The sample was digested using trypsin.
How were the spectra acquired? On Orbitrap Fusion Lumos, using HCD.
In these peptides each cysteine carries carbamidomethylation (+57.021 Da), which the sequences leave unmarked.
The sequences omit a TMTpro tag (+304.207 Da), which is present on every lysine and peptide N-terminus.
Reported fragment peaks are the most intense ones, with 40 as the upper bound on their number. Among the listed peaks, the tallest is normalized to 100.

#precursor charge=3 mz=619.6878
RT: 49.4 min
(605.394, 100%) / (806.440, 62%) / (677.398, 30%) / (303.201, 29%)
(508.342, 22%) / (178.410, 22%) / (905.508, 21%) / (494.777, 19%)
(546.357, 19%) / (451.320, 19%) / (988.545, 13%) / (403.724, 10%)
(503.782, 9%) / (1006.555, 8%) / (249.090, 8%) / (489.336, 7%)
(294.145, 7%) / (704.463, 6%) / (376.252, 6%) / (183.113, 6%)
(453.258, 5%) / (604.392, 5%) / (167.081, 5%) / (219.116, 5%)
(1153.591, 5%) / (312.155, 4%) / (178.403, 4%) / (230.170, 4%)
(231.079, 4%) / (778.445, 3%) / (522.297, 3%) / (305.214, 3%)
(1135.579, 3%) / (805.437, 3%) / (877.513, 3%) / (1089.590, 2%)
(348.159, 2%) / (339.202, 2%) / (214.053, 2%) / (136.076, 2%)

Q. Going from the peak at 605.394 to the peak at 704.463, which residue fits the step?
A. The difference is 99.069, which corresponds to valine (V), residue mass 99.068.

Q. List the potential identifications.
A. ALGMEVTM(ox)VPGK, near certain

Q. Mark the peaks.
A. 231.08 internal TM(ox)-H2O, 249.09 internal TM(ox), 303.20 y3++, 305.21 cleaved tag, 348.16 internal VTM(ox), 376.25 b1, 451.32 y1, 489.34 b2, 508.34 y2, 546.36 b3, 605.39 y3, 677.40 b4, 704.46 y4, 778.45 a5, 806.44 b5, 877.51 a6, 905.51 b6, 988.55 b7-H2O, 1006.56 b7, 1089.59 b8-CH4SO, 1135.58 b8-H2O, 1153.59 b8

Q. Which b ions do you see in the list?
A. b1, b2, b3, b4, b5, b6, b7 and b8.

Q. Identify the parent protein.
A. Uroporphyrinogen decarboxylase (UROD, P06132), residues 93 to 104.

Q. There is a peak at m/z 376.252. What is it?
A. The signal at m/z 376.252 is annotated b1: the first residue (A), charge 1+.